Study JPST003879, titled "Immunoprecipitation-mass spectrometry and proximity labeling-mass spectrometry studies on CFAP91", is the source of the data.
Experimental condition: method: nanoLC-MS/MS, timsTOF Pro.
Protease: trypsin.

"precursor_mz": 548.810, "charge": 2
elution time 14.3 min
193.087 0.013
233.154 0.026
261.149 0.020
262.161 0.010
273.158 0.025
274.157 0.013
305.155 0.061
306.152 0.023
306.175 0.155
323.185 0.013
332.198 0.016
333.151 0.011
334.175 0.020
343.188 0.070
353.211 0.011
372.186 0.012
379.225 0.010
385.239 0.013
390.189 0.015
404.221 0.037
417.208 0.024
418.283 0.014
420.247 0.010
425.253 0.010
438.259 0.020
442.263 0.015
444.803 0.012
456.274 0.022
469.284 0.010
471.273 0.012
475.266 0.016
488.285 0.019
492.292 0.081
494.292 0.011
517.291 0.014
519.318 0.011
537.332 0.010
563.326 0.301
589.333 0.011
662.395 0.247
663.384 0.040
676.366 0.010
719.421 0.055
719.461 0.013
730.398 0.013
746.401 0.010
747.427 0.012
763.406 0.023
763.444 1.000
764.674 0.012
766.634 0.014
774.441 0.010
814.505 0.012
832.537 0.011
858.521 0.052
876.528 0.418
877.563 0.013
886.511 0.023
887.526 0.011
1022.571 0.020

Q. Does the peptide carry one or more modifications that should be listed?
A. Yes, carbamidomethylation on the N-terminus.

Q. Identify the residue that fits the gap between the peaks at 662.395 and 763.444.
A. For a gap of 101.049, the match is threonine (T), with residue mass 101.048.

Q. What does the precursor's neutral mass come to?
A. 1095.605 Da, the result of (m/z minus 1.00728) times 2.

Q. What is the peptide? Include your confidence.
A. [Carbamidomethyl]-YLTVAAVFR
Probability correct: 0.85
Runners-up: nothing close

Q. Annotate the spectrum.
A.
492.292 y4
563.326 y5
662.395 y6
763.444 y7
876.528 y8
334.175 b2
676.366 b6
475.266 y4-NH3
323.185 y6-NH3(2+)
858.521 y8-H2O
417.208 b3-H2O